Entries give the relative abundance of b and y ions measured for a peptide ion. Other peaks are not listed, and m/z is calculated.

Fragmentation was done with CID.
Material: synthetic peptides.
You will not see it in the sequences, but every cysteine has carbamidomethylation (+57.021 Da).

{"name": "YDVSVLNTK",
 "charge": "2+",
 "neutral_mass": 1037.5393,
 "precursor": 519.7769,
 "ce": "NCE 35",
 "ms2": {"147.11": [1, "y1+"], "248.16": [21, "y2+"], "279.10": [63, "b2+"], "331.20": [1, "y6++"], "362.20": [21, "y3+"], "378.17": [32, "b3+"], "380.73": [7, "y7++"], "465.20": [11, "b4+"], "475.29": [49, "y4+"], "564.27": [14, "b5+"], "574.36": [25, "y5+"], "661.39": [100, "y6+"], "677.35": [10, "b6+"], "760.46": [94, "y7+"], "791.39": [22, "b7+"], "875.48": [19, "y8+"], "892.44": [3, "b8+"]}}

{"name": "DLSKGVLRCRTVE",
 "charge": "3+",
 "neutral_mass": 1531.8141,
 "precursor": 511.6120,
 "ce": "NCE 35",
 "ms2": {"148.06": [3, "y1+"], "222.63": [1, "b4++"], "229.12": [7, "b2+"], "247.13": [2, "y2+"], "251.14": [1, "b5++"], "316.15": [4, "b3+"], "348.18": [1, "y3+"], "357.21": [1, "b7++"], "444.25": [1, "b4+"], "467.25": [14, "y7++"], "501.27": [2, "b5+"], "515.28": [1, "b9++"], "516.78": [2, "y8++"], "545.30": [69, "y9++"], "593.33": [1, "b10++"], "600.34": [4, "b6+"], "609.34": [37, "y10++"], "652.86": [100, "y11++"], "664.31": [5, "y5+"], "693.39": [3, "b12++"], "709.40": [1, "y12++"], "713.42": [1, "b7+"], "820.41": [2, "y6+"]}}

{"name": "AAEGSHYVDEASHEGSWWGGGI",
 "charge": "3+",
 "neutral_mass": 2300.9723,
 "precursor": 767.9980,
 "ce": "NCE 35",
 "ms2": {"246.14": [10, "y3+"], "272.12": [1, "b3+"], "277.12": [1, "b6++"], "303.17": [42, "y4+"], "329.15": [1, "b4+"], "408.19": [1, "b8++"], "416.18": [1, "b5+"], "489.25": [100, "y5+"], "530.22": [3, "b10++"], "543.24": [2, "y10++"], "553.24": [2, "b6+"], "565.74": [8, "b11++"], "586.76": [5, "y11++"], "609.26": [7, "b12++"], "622.28": [5, "y12++"], "675.32": [27, "y6+"], "677.79": [20, "b13++"], "686.80": [15, "y13++"], "716.30": [4, "b7+"], "742.31": [26, "b14++"], "770.82": [3, "b15++"], "793.85": [1, "y15++"], "814.33": [72, "b16++"], "815.37": [17, "b8+"], "819.38": [5, "y8+"], "875.38": [2, "y16++"], "930.40": [14, "b9+"], "943.91": [2, "y17++"], "948.42": [5, "y9+"], "987.42": [8, "y18++"], "1015.93": [6, "y19++"], "1059.44": [17, "b10+"], "1080.46": [5, "y20++"], "1115.97": [1, "y21++"], "1130.47": [4, "b11+"], "1172.51": [5, "y11+"], "1217.51": [2, "b12+"], "1243.55": [1, "y12+"], "1354.57": [1, "b13+"], "1483.61": [1, "b14+"], "1627.66": [1, "b16+"], "1813.74": [1, "b17+"]}}